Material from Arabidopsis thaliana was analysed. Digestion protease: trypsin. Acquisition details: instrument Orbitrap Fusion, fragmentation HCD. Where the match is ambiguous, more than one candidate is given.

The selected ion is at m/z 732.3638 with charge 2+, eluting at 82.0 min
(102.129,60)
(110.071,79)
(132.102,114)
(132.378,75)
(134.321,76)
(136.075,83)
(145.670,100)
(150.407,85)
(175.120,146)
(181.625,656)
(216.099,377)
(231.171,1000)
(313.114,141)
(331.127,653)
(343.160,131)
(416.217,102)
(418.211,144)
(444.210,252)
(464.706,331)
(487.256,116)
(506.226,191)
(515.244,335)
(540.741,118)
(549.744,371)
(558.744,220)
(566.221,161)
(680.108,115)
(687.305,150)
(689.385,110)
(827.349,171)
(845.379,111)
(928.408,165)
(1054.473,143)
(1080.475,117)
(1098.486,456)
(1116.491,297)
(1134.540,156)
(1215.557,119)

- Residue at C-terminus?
  Residue: leucine or isoleucine (L/I).

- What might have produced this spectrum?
  TNDLAGDGTTTSVVL
Certainty: near certain

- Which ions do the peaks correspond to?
  132.102 -> y1, 216.099 -> b2, 231.171 -> y2, 313.114 -> b3-18, 331.127 -> b3, 343.160 -> internal NDL, 416.217 -> a4, 444.210 -> b4, 487.256 -> a5, 515.244 -> b5, 687.305 -> b7, 827.349 -> b9-18, 928.408 -> b10-18, 1116.491 -> b12-18, 1215.557 -> b13-18

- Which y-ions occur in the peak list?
  y1 and y2.

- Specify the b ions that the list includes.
  b2, b3, b4, b5 and b7.

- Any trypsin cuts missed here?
  Missed cleavages: none.